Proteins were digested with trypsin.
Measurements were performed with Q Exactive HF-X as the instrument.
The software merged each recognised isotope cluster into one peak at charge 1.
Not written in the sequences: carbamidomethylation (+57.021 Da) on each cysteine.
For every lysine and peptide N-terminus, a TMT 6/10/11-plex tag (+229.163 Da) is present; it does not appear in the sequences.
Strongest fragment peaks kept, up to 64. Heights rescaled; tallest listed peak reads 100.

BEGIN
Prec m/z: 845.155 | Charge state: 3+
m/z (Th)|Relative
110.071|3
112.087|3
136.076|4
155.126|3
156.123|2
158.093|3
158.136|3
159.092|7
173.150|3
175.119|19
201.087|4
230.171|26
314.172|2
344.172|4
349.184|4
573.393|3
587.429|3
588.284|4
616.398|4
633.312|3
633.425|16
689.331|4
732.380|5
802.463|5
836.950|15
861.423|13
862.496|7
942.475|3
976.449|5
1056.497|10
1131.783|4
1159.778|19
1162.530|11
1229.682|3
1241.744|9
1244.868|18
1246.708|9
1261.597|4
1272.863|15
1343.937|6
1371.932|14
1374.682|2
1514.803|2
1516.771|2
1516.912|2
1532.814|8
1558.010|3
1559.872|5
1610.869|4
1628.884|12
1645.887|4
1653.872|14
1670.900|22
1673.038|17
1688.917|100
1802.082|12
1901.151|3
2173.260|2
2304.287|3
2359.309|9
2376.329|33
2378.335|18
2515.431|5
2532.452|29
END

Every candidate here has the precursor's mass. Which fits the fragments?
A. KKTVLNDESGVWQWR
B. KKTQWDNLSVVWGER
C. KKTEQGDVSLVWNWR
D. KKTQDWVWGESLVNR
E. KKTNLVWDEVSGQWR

E, i.e. KKTNLVWDEVSGQWR. Matches among the b and y ions: 6 for A, 4 for B, 4 for C, 3 for D and 17 for E.

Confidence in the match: almost certain, 99%
Fragment annotation:
m/z 112.087: R-NH3 immonium
m/z 158.093: y1-NH3
m/z 159.092: W immonium
m/z 175.119: y1
m/z 230.171: whole tag
m/z 344.172: y2-NH3
m/z 587.429: b1
m/z 633.312: y5
m/z 732.380: y6
m/z 861.423: y7
m/z 976.449: y8
m/z 1131.783: a4
m/z 1159.778: b4
m/z 1162.530: y9
m/z 1244.868: a5
m/z 1261.597: y10
m/z 1272.863: b5
m/z 1343.937: a6
m/z 1371.932: b6
m/z 1374.682: y11
m/z 1558.010: b7
m/z 1673.038: b8
m/z 1802.082: b9
m/z 1901.151: b10
m/z 2173.260: b13